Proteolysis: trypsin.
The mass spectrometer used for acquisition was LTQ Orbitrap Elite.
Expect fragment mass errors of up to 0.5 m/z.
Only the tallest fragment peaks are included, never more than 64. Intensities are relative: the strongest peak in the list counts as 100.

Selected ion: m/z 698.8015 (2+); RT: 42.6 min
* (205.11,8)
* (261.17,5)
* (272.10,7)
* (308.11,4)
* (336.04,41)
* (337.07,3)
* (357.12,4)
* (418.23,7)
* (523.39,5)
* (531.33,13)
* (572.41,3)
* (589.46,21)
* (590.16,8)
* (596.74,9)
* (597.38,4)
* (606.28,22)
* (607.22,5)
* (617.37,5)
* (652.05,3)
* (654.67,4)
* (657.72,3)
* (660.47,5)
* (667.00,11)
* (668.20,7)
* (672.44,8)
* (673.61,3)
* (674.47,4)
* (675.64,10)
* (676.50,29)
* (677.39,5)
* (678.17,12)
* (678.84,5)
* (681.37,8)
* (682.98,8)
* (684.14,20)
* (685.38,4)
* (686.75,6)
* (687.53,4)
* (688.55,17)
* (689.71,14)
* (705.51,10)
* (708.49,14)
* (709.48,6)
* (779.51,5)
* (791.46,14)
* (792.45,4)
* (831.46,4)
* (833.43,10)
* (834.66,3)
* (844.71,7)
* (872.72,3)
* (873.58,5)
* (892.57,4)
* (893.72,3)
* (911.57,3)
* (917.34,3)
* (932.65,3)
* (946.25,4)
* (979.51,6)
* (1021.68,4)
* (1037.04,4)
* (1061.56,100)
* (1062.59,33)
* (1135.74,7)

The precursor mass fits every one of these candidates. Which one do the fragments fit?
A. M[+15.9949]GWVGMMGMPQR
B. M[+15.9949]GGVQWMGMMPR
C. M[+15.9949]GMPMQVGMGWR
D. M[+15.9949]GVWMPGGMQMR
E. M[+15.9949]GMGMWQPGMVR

M[+15.9949]GMPMQVGMGWR, listed as C. The b and y ion matches total 4 for A, 5 for B, 11 for C, 3 for D and 7 for E.

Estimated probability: 0.98
Annotation: 205.11 [b2] | 308.11 [a3] | 336.04 [b3] | 418.23 [y3] | 531.33 [y9++ or y4-H2O] | 596.74 [y10++] | 606.28 [y5] | 607.22 [y5 iso1] | 705.51 [y6] | 791.46 [b7] | 792.45 [b7 iso1] | 833.43 [y7] | 979.51 [b9] | 1061.56 [y9] | 1062.59 [y9 iso1]